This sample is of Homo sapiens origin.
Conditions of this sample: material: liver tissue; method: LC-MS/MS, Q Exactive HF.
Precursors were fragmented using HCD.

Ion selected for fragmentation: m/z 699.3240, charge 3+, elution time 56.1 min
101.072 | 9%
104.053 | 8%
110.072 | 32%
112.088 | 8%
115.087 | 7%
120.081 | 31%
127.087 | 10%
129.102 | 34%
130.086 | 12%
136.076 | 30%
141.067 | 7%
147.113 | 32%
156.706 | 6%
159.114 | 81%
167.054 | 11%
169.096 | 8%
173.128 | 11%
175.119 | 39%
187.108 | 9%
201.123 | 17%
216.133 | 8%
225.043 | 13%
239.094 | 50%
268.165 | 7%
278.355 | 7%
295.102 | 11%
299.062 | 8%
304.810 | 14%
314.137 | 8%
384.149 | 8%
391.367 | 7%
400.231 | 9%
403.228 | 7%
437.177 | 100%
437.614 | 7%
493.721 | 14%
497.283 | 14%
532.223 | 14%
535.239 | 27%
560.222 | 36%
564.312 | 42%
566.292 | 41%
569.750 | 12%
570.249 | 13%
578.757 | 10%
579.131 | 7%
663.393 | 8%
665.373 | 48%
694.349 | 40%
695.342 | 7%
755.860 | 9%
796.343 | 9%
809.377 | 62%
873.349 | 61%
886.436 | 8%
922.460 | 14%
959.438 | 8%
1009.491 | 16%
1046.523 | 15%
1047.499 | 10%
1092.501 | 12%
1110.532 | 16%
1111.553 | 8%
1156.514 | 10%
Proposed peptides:
* [-17.0265]-QSSHHPTDITSLDQYVER: high
PTMs: cyclisation to pyroglutamate on the N-terminus | Calculated monoisotopic mass: 2094.9607 Da | Precursor error: -5.0 ppm | Bonds covered: 10 of 17 | Species: Homo sapiens | Residues the ladder does not order: Q1-H5, P6-D8, V16-E17
Fragment assignments:
101.072: immonium Q
110.072: immonium H
112.088: immonium R-NH3
136.076: immonium Y
173.128: internal-SL-CO
175.119: y1
201.123: internal-SL
403.228: y3
437.177: b8++
493.721: b9++
532.223: a5
535.239: b10-H2O++
560.222: b5
566.292: y4
578.757: b11-H2O++
694.349: y5
809.377: y6
873.349: b8
922.460: y7
1009.491: y8
1110.532: y9